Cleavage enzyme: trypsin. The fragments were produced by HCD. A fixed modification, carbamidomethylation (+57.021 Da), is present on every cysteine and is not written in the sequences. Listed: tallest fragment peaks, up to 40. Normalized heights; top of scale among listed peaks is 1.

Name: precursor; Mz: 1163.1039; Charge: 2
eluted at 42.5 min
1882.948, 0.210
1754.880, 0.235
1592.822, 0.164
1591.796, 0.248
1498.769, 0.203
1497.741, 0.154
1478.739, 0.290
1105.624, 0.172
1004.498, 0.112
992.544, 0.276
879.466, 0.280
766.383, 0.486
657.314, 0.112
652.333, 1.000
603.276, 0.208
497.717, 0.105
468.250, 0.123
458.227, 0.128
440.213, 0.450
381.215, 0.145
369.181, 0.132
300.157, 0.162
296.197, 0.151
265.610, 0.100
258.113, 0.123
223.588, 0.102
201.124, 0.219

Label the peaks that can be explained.
y3 +FSK	381.215
y4 +S	468.250
y6 +PS	652.333
y7 +N	766.383
y8 +L	879.466
y9 +L	992.544
y10 +L	1105.624
y13 +EDE	1478.739
y14 +I	1591.796
y15 +Y	1754.880
y17 +GA	1882.948
b2 +IS	201.124
b3-18	296.197
internal IEG	300.157

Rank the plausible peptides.
ISIEGAYIEDELLLNPSSFSK
Assignment confidence: 0.99

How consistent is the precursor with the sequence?
m/z (calc) = 1163.0967; error = +6.2 ppm.

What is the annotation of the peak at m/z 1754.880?
m/z: 1754.880 | Ion: y15 | Description: the last 15 residues (YIEDELLLNPSSFSK), charge 1+

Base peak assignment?
The peak at m/z 652.333 comes from y6, that is, the last 6 residues (PSSFSK), charge 1+.

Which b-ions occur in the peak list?
b2.